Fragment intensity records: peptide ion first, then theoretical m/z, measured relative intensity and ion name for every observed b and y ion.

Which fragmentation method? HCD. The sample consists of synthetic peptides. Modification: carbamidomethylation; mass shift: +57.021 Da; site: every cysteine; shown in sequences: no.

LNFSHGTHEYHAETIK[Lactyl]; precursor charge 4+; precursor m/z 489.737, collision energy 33
-----
110.071 ... 100 y1++
679.323 ... 85 y11++
791.368 ... 71 y13++
498.904 ... 66 y12+++
228.134 ... 55 b2
614.952 ... 54 y15+++
747.852 ... 53 y12++
527.915 ... 49 y13+++
576.937 ... 44 y14+++
1062.510 ... 26 y8
600.288 ... 23 y9++
650.812 ... 13 y10++
1357.638 ... 13 y11
531.759 ... 12 y8++
375.203 ... 5 b3
400.528 ... 5 y9+++
1199.569 ... 4 y9
1300.617 ... 4 y10
-----

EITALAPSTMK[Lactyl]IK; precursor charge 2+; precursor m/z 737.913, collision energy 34
-----
243.134 ... 100 b2
415.219 ... 81 b4
460.313 ... 50 y3
344.182 ... 47 b3
147.113 ... 40 y1
876.486 ... 32 y7
696.393 ... 28 b7
947.523 ... 12 y8
260.197 ... 9 y2
528.303 ... 8 b5
-----

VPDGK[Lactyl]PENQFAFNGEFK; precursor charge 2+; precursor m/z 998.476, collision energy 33
-----
1427.659 ... 100 y12
569.293 ... 22 b5
812.394 ... 20 y7
594.288 ... 19 y5
147.113 ... 18 y1
294.181 ... 18 y2
741.357 ... 17 y6
959.462 ... 16 y8
1201.564 ... 11 y10
312.155 ... 10 b3
480.245 ... 10 y4
197.128 ... 8 b2
1573.728 ... 8 b14
948.942 ... 7 y16++
1330.606 ... 7 y11
1087.521 ... 6 y9
369.177 ... 6 b4
714.333 ... 5 y12++
1255.595 ... 4 b11
1799.823 ... 3 y15
-----

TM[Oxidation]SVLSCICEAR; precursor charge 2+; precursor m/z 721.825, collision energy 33
-----
249.090 ... 100 b2
336.122 ... 58 b3
175.119 ... 56 y1
246.156 ... 30 y2
435.191 ... 21 b4
635.307 ... 18 b6
375.199 ... 7 y3
808.344 ... 6 y6
548.275 ... 5 b5
-----

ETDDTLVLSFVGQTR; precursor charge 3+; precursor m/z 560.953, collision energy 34
-----
461.247 ... 100 y4
560.315 ... 72 y5
794.416 ... 66 y7
707.383 ... 36 y6
907.500 ... 23 y8
175.119 ... 16 y1
675.283 ... 15 b6
774.352 ... 9 b7
404.225 ... 8 y3
562.199 ... 7 b5
276.167 ... 5 y2
776.404 ... 5 y14++
1006.568 ... 4 y9
461.151 ... 4 b4
231.098 ... 4 b2
280.661 ... 1 y5++
346.124 ... 1 b3
-----

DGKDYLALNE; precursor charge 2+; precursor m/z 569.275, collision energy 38
-----
262.103 ... 100 y2
763.362 ... 81 b7
148.060 ... 71 y1
416.178 ... 71 b4
692.325 ... 61 b6
579.241 ... 48 b5
301.151 ... 29 b3
876.446 ... 12 b8
375.187 ... 5 y3
173.056 ... 3 b2
382.185 ... 3 b7++
990.489 ... 2 b9
-----

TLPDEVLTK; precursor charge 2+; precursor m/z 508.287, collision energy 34
-----
801.435 ... 100 y7
401.221 ... 78 y7++
215.139 ... 77 b2
704.383 ... 38 y6
147.113 ... 34 y1
361.245 ... 18 y3
589.356 ... 14 y5
248.160 ... 11 y2
460.313 ... 11 y4
655.330 ... 6 b6
-----

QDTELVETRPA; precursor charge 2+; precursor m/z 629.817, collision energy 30
-----
672.367 ... 100 y6
785.452 ... 93 y7
573.299 ... 91 y5
244.093 ... 90 b2
1015.542 ... 72 y9
914.494 ... 50 y8
187.108 ... 41 y2
444.257 ... 41 y4
345.140 ... 26 b3
343.209 ... 17 y3
474.183 ... 17 b4
1072.527 ... 16 b9
587.267 ... 10 b5
686.336 ... 5 b6
-----

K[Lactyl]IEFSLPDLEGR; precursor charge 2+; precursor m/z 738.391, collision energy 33
-----
1162.574 ... 100 y10
686.347 ... 57 y6
1033.531 ... 52 y9
886.463 ... 40 y8
474.267 ... 27 y4
314.207 ... 24 b2
443.250 ... 22 b3
175.119 ... 15 y1
799.431 ... 14 y7
1275.658 ... 14 y11
232.140 ... 13 y2
361.183 ... 5 y3
444.247 ... 4 b7++
589.294 ... 3 y5
677.350 ... 3 b5
590.318 ... 1 b4
-----

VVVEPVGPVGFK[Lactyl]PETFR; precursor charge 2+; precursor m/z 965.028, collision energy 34
-----
199.144 ... 100 b2
1502.800 ... 83 y13
1306.679 ... 80 y11
1053.536 ... 70 y8
649.330 ... 59 y5
1249.658 ... 54 y10
298.213 ... 26 b3
175.119 ... 25 y1
849.446 ... 22 y6
996.515 ... 18 y7
1405.747 ... 17 y12
423.235 ... 14 y3
1152.605 ... 13 y9
751.904 ... 9 y13++
427.255 ... 8 b4
1631.843 ... 7 y14
322.187 ... 6 y2
524.308 ... 4 b5
653.843 ... 4 y11++
1730.911 ... 3 y15
625.332 ... 3 y10++
552.278 ... 3 y4
527.272 ... 2 y8++
-----

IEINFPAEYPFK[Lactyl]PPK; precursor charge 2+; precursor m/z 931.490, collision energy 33
-----
341.218 ... 100 y3
1245.651 ... 84 y10
243.134 ... 65 b2
785.456 ... 43 y6
948.519 ... 23 y7
244.166 ... 20 y2
470.261 ... 13 b4
1148.599 ... 12 y9
541.334 ... 12 y4
617.329 ... 12 b5
356.218 ... 12 b3
147.113 ... 11 y1
1077.562 ... 9 y8
1392.720 ... 9 y11
1506.763 ... 8 y12
623.329 ... 6 y10++
1174.578 ... 5 b10
1321.646 ... 5 b11
714.382 ... 3 b6
-----

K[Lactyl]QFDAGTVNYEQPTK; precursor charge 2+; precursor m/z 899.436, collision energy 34
-----
329.182 ... 100 b2
345.213 ... 72 y3
602.314 ... 35 y5
147.113 ... 32 y1
879.421 ... 23 y7
476.250 ... 22 b3
473.272 ... 17 y4
1136.558 ... 16 y10
1469.691 ... 16 y13
978.489 ... 15 y8
248.160 ... 15 y2
765.378 ... 14 y6
-----

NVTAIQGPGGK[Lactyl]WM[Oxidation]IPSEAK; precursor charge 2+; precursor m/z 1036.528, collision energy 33
-----
531.277 ... 100 y5
214.119 ... 41 b2
386.203 ... 28 b4
1445.709 ... 24 y13
1388.688 ... 18 y12
218.150 ... 16 y2
644.361 ... 15 y6
315.166 ... 14 b3
977.476 ... 13 y8
499.287 ... 13 b5
791.397 ... 11 y7
434.225 ... 7 y4
1573.768 ... 6 y14
694.848 ... 5 y12++
347.193 ... 5 y3
627.346 ... 5 b6
147.113 ... 5 y1
1234.614 ... 4 y10
684.367 ... 4 b7
723.358 ... 4 y13++
1291.635 ... 3 y11
1177.592 ... 3 y9
1686.852 ... 2 y15
1428.694 ... 2 b13
963.475 ... 2 b18++
787.388 ... 2 y14++
895.463 ... 1 b10
-----